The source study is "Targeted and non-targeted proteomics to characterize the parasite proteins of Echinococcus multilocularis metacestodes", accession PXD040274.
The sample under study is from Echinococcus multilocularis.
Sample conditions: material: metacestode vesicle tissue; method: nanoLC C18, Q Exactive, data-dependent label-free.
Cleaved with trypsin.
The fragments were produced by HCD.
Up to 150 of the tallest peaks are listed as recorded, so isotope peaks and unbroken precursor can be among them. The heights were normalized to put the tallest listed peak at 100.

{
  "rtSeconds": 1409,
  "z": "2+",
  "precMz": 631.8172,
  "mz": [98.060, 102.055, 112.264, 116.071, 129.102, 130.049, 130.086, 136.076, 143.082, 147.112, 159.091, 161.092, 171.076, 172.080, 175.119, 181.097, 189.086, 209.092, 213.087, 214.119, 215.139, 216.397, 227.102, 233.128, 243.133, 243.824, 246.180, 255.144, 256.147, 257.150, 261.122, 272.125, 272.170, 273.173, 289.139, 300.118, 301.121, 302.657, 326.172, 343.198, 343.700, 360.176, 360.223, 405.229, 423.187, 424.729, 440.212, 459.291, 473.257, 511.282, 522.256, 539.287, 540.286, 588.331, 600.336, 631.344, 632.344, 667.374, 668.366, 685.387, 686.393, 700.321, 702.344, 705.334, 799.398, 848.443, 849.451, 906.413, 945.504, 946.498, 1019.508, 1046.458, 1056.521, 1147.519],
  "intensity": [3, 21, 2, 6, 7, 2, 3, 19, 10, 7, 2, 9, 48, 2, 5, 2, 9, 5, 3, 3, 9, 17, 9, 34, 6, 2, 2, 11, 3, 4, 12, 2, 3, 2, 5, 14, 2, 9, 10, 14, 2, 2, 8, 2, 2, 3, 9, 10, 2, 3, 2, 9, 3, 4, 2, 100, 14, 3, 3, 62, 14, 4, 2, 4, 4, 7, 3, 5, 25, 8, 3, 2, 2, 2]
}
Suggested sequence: STEPYPEVNVK (confident)
Chemical formula: C56H87N13O20
Calculated monoisotopic mass: 1261.6190 Da
Explained intensity: 58%
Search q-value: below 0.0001
Residues the ladder does not order: S1-T2
Fragment matches: 102.055 Imm-E | 129.102 y1-H2O | 130.086 y1-NH3 | 136.076 Imm-Y | 147.112 y1 | 161.092 a2 | 171.076 b2-H2O | 172.080 b2-H2O iso1 | 189.086 b2 | 209.092 int. EP-H2O | 214.119 int. VN | 227.102 int. EP | 233.128 int. PY-CO | 246.180 y2 | 261.122 int. PY | 300.118 b3-H2O | 301.121 b3-H2O iso1 | 326.172 int. PEV | 343.198 y6++ | 343.700 y6++ iso1 | 360.223 y3 | 424.729 y7++ | 440.212 int. PEVN | 459.291 y4 | 473.257 y8++ | 588.331 y5 | 667.374 y6-H2O | 668.366 y6-NH3 | 685.387 y6 | 686.393 y6 iso1 | 848.443 y7 | 849.451 y7 iso1 | 945.504 y8 | 1056.521 y9-H2O